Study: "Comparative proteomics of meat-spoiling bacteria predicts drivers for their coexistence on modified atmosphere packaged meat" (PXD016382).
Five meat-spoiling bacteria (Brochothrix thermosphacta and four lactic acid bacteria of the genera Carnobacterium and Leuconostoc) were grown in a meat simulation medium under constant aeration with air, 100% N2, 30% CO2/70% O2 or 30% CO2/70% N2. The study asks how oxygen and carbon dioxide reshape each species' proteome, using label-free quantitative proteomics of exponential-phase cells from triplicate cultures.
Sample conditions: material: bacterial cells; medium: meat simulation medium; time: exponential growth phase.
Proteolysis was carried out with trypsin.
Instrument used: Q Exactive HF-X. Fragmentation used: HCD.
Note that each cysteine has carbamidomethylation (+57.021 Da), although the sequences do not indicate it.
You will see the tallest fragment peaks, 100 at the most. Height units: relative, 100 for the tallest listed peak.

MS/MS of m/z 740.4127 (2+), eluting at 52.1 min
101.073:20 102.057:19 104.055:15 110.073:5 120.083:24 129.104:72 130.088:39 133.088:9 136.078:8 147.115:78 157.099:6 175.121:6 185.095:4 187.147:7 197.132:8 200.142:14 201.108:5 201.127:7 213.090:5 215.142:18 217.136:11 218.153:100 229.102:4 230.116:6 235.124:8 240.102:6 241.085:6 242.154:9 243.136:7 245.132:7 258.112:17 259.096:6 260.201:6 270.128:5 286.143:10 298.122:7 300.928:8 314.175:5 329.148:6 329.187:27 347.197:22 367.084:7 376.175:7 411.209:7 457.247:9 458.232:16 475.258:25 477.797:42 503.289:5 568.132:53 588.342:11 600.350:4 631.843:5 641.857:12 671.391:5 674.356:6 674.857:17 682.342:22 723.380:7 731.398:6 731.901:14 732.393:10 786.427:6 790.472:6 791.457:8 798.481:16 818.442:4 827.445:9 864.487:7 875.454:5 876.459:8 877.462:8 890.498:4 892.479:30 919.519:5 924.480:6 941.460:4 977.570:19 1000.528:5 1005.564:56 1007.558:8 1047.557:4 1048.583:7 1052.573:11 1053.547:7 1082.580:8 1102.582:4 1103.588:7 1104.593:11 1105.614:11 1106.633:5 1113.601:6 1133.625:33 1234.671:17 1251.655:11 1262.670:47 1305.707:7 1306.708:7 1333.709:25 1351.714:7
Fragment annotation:
mz,ion
147.115,y1+
218.153,y2+
347.197,y3+
475.258,y4+
588.342,y5+
798.481,y7+
477.797,y8++
298.122,b2+
411.209,b3+
682.342,b5+
892.479,b7+
1005.564,b8+
503.289,b8++
1133.625,b9+
1262.670,b10+
631.843,b10++
1333.709,b11+
129.104,y1-H2O+
130.088,y1-NH3+
200.142,y2-H2O+
201.127,y2-NH3+
329.187,y3-H2O+
457.247,y4-H2O+
458.232,y4-NH3+
875.454,b7-NH3+
270.128,a2+
864.487,a7+
977.570,a8+
1234.671,a10+
1305.707,a11+
731.901,precursor-NH3++
230.116,QE-CO internal
240.102,QE-H2O internal
242.154,IQ internal
258.112,QE internal
329.148,QEA internal
101.073,imm Q
102.057,imm E
1306.708,a11+ 13C
Likeliest peptide: [-17.0265]-QWIDRPLIQEAK - 0.99
Theoretical neutral mass: 1478.7882 Da
Error: +15.3 ppm
Explained intensity: 63%
Backbone bonds with an ion: 9 of 11
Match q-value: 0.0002
From protein: DNA mismatch repair protein MutS (mutS, A0AAW8R8V5)
Residues: 299-310
Taxon: Carnobacterium divergens